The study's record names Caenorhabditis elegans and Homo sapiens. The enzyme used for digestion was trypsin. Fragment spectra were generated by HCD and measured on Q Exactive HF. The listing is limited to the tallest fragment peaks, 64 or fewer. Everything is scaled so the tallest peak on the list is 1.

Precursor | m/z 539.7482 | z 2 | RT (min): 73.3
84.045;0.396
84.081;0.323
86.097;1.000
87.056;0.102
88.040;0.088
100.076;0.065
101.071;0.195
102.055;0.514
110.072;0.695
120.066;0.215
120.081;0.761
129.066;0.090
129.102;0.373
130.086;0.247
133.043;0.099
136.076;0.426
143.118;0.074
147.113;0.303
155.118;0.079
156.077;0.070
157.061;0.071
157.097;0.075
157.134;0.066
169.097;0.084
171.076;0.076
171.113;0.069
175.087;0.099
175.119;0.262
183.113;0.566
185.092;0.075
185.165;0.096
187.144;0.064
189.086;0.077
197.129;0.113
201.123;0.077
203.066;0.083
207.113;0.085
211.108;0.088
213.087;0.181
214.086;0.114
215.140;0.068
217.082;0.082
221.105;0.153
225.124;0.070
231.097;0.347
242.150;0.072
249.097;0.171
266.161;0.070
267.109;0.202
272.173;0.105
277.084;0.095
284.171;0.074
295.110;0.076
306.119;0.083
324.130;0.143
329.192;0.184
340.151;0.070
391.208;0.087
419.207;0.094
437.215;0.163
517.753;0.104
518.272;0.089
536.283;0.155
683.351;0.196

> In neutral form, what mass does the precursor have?
With 1.00728 as the proton mass, (m/z − 1.00728) × 2 = 1077.482 Da.

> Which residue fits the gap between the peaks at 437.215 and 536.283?
Peak-to-peak difference 99.068; matches valine (V), residue mass 99.068.

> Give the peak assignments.
m/z 86.097: L/I immonium
m/z 120.081: F immonium
m/z 110.072: H immonium
m/z 102.055: a1
m/z 84.045: E-H2O immonium
m/z 231.097: y2-H2O
m/z 120.066: y1
m/z 267.109: b2
m/z 683.351: b6
m/z 249.097: b2-H2O
m/z 437.215: b4
m/z 536.283: b5
m/z 324.130: b3
m/z 277.084: M[Oxidation]E internal
m/z 419.207: b4-H2O
m/z 518.272: b5-H2O
m/z 306.119: b3-H2O
m/z 295.110: FM[Oxidation] internal
m/z 143.118: GL-CO internal
m/z 171.113: GL internal

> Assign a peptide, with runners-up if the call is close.
EHGLVFM[Oxidation]ET [confident]

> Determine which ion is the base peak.
At m/z 86.097: L/I immonium, corresponding to the immonium ion of leucine or isoleucine.